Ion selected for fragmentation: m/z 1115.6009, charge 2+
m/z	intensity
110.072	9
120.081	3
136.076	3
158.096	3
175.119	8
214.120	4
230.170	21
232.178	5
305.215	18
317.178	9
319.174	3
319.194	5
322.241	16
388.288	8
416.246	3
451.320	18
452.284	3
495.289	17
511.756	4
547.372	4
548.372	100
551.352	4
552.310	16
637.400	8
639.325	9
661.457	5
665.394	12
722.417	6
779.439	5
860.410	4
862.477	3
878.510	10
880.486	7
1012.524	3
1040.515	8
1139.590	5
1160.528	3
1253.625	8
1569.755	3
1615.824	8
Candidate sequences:
- [+304.2071]-W[+3.9949]GLGGTC[+57.0215]VNVGC[+57.0215]IPK[+304.2071] (fairly high)
Calculated mass: 2229.1895 Da
Matched intensity: 65%
Cleavages seen: 13 of 14
Observed mass: 2229.187 Da
Fragment matches: 214.120 -> int VN | 305.215 -> tag ion | 451.320 -> y1 | 495.289 -> b1 | 548.372 -> y2 | 552.310 -> b2 | 637.400 -> a3 | 661.457 -> y3 | 665.394 -> b3 | 722.417 -> b4 | 779.439 -> b5 | 862.477 -> b6-18 | 878.510 -> y5 | 880.486 -> b6 | 1012.524 -> a7 | 1040.515 -> b7 | 1139.590 -> b8 | 1253.625 -> b9 | 1569.755 -> b12

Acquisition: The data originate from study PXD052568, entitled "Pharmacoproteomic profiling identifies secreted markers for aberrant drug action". Taxonomy: Homo sapiens. Conditions of this sample: strain: HepaRG. The digestion used trypsin.